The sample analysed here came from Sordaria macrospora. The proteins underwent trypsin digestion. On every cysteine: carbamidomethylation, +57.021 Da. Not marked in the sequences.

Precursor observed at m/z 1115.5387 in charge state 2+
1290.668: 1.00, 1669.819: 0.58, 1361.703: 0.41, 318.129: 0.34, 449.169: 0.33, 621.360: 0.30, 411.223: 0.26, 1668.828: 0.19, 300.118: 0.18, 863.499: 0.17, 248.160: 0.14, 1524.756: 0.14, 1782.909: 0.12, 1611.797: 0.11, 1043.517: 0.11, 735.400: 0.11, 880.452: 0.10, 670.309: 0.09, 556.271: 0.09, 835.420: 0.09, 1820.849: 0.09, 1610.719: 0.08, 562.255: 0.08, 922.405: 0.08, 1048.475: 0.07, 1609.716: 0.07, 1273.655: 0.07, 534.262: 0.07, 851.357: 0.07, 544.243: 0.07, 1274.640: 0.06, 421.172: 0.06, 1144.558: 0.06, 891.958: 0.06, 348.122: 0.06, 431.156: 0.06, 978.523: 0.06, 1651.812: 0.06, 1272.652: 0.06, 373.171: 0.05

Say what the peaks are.
y11 = 1290.668, y12 = 1361.703, b3 = 318.129, b4 = 449.169, y5 = 621.360, y3 = 411.223, y15 = 1668.828, b3-18 = 300.118, y7 = 863.499, y2 = 248.160, y13 = 1524.756, y14 = 1611.797, y6 = 735.400, internal PNTDK = 556.271, b15 13C = 1610.719, b5 = 562.255, b15 = 1609.716, y11-18 13C = 1273.655, a5 = 534.262, b8-18 = 851.357, b5-18 = 544.243, a4 = 421.172, internal SEM = 348.122, b4-18 = 431.156, y8 = 978.523, y11-18 = 1272.652

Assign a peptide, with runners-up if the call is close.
{"TSEMIGSYAPNTDKNPIYTK": "99%"}

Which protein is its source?
Rho GDP-dissociation inhibitor (SMACR_04679, A0A8S8ZS16), residues 138 to 157.

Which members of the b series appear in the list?
b3, b4, b5 and b15.

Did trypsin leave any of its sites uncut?
Yes, 1; the enzyme did not cut after K14.